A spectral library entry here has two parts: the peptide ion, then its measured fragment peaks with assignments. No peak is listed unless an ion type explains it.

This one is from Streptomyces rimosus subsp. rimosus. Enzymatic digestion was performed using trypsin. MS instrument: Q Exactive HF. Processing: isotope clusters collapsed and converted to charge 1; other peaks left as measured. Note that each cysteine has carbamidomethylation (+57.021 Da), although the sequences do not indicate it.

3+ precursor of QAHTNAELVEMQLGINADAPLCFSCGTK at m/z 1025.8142
<peaks>
[228.135,16] (internal-IN)
[260.108,11] (internal-MQ)
[371.139,6] (internal-EMQ-H2O)
[389.150,7] (internal-EMQ)
[465.214,10] (y4)
[699.317,16] (y6)
[735.307,9] (b7-NH3)
[752.334,16] (b7)
[848.395,12] (b8-NH3)
[859.345,16] (y7)
[865.419,42] (b8)
[947.466,14] (b9-NH3)
[964.487,44] (b9)
[972.432,8] (y8)
[1069.483,100] (y9)
[1075.516,12] (b10-H2O)
[1076.505,15] (b10-NH3)
[1093.531,66] (b10)
[1140.520,45] (y10)
[1206.551,8] (b11-H2O)
[1224.573,23] (b11)
[1255.547,41] (y11)
[1326.586,28] (y12)
[1334.622,6] (b12-H2O)
[1335.616,10] (b12-NH3)
[1352.634,20] (b12)
[1423.607,7] (y13-NH3)
[1440.627,45] (y13)
[1465.716,10] (b13)
[1522.747,7] (b14)
[1553.714,7] (y14)
[1593.718,7] (y15-NH3)
[1610.732,27] (y15)
</peaks>
Estimated confidence: 99%

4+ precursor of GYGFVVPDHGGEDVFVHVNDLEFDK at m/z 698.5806
<peaks>
[193.098,100] (a2)
[199.145,23] (internal-VV)
[205.098,22] (internal-GF)
[219.150,7] (internal-FV-CO)
[221.093,28] (b2)
[247.145,7] (internal-FV)
[262.141,11] (y2)
[278.114,23] (b3)
[304.166,36] (internal-GFV)
[350.146,7] (internal-PDH)
[409.210,25] (y3)
[538.255,8] (y4)
[651.339,13] (y5)
[880.406,38] (y7)
[881.916,5] (y15++)
[978.960,12] (y17++)
[979.473,43] (y8)
[1116.536,63] (y9)
[1215.607,16] (y10)
[1362.674,8] (y11)
[1461.739,7] (y12)
[1819.855,23] (y16)
[1956.918,25] (y17)
[2071.944,12] (y18)
[2150.990,11] (y19-H2O)
[2168.995,99] (y19)
[2268.064,11] (y20)
</peaks>
Estimated confidence: 99%

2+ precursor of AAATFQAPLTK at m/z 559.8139
<peaks>
[84.045,6] (imm Q-NH3)
[84.082,7] (imm K-NH3)
[86.097,13] (imm L/I)
[101.072,10] (imm Q)
[115.087,62] (a2)
[120.081,26] (imm F)
[129.103,11] (y1-H2O)
[130.087,6] (y1-NH3)
[141.103,3] (internal-AP-CO)
[143.082,100] (b2)
[145.098,13] (internal-AT-CO)
[147.113,16] (y1)
[155.082,5] (internal-AT-H2O)
[169.098,19] (internal-AP)
[173.092,18] (internal-AT)
[183.150,4] (internal-PL-CO)
[200.103,5] (internal-QA)
[211.145,5] (internal-PL)
[214.119,30] (b3)
[215.139,4] (internal-LT)
[221.129,21] (internal-TF-CO)
[226.119,6] (internal-AAT-H2O)
[230.150,7] (y2-H2O)
[231.114,5] (internal-TF-H2O)
[244.129,5] (internal-AAT)
[248.161,32] (y2)
[249.124,6] (internal-TF)
[276.135,12] (internal-FQ)
[294.182,4] (internal-PLT-H2O)
[297.157,16] (b4-H2O)
[312.193,12] (internal-PLT)
[315.167,12] (b4)
[347.172,5] (internal-FQA)
[361.246,4] (y3)
[440.287,8] (y4-H2O)
[444.222,6] (b5-H2O)
[448.219,5] (internal-ATFQ)
[458.299,97] (y4)
[511.329,5] (y5-H2O)
[529.336,56] (y5)
[639.384,8] (y6-H2O)
[640.369,25] (y6-NH3)
[657.395,33] (y6)
[787.434,3] (y7-NH3)
[804.463,58] (y7)
[905.510,30] (y8)
[958.539,11] (y9-H2O)
[976.549,17] (y9)
</peaks>
Estimated confidence: 99%

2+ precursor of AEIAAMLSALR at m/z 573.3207
<peaks>
[84.045,5] (imm E-H2O)
[86.097,100] (imm L/I)
[102.055,6] (imm E)
[104.053,5] (imm M)
[112.087,4] (imm R-NH3)
[115.087,4] (internal-AA-CO)
[143.081,5] (internal-AA)
[157.134,15] (internal-IA-CO)
[158.092,9] (y1-NH3)
[173.092,14] (a2)
[175.119,63] (y1)
[185.129,18] (internal-IA)
[201.087,33] (b2)
[201.123,6] (internal-LS)
[271.174,9] (y2-NH3)
[288.203,4] (y2)
[314.171,13] (b3)
[359.241,4] (y3)
[385.208,4] (b4)
[446.273,9] (y4)
[559.358,14] (y5)
[690.398,19] (y6)
[761.433,40] (y7)
[832.474,44] (y8)
[945.555,12] (y9)
</peaks>
Estimated confidence: 99%

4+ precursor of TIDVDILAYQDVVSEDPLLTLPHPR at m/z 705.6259
<peaks>
[199.181,14] (internal-IL-CO)
[201.124,19] (internal-ID-CO)
[211.144,15] (internal-PL)
[215.104,23] (internal-DV)
[215.139,19] (b2)
[227.176,14] (internal-IL)
[229.119,12] (internal-ID)
[272.173,23] (y2)
[292.130,9] (internal-YQ)
[328.187,15] (internal-IDV)
[330.128,16] (internal-DVD)
[330.165,13] (b3)
[332.108,9] (internal-SED)
[342.203,11] (internal-DIL)
[407.155,17] (internal-YQD)
[506.286,68] (y4)
[526.252,12] (b5-H2O)
[544.262,15] (b5)
[619.372,22] (y5)
[639.338,16] (b6-H2O)
[720.418,66] (y6)
[823.462,11] (b8-H2O)
[833.503,36] (y7)
[1043.640,100] (y9)
[1158.667,18] (y10)
[1374.741,28] (y12)
</peaks>
Estimated confidence: 98%